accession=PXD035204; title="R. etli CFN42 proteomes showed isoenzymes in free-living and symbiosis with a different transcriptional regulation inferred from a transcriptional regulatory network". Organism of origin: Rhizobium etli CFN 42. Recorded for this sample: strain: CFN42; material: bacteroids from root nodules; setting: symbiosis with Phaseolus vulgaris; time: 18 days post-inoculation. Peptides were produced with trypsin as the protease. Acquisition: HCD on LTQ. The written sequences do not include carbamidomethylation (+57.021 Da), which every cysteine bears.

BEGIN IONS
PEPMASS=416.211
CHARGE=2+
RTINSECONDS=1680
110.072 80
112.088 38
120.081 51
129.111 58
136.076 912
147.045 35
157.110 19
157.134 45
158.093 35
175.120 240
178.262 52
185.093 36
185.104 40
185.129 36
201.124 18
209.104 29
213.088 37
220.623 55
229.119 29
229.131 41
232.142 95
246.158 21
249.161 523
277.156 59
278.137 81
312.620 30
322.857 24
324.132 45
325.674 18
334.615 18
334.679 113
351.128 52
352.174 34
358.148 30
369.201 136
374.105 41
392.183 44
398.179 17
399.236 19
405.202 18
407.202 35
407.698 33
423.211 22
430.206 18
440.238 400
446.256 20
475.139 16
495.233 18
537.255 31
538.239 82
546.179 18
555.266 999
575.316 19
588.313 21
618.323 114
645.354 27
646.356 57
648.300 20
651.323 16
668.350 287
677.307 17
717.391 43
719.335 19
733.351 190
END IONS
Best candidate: YLDAHGR
Confidence in the match: very high
Lower-ranked matches: none
Chemical formula: C36H54N12O11
Theoretical neutral mass: 830.4035 Da
Intensity explained: 77%
Bond coverage: 6 of 6
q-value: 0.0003
Protein's organism: Rhizobium etli
Residues the ladder does not order: none
Labelled peaks: y5+ 555.266, imm(Y) 136.076, a2+ 249.161, y4+ 440.238, y6+ 668.350, y1+ 175.120, y3+ 369.201, y6++ 334.679, y2+ 232.142, y5-NH3+ 538.239, y5++ 278.137, imm(H) 110.072, b2+ 277.156, y4++ 220.623, internal-DAH 324.132, b3+ 392.183, imm(R-NH3) 112.088, y1-NH3+ 158.093, precursor-H2O++ 407.202, y3-NH3+ 352.174, precursor-NH3++ 407.698, y5-H2O+ 537.255, internal-AH 209.104, internal-LD 229.119, y4-NH3+ 423.211, y1-H2O+ 157.110, y6-H2O++ 325.674, internal-LD-CO 201.124, y6-NH3+ 651.323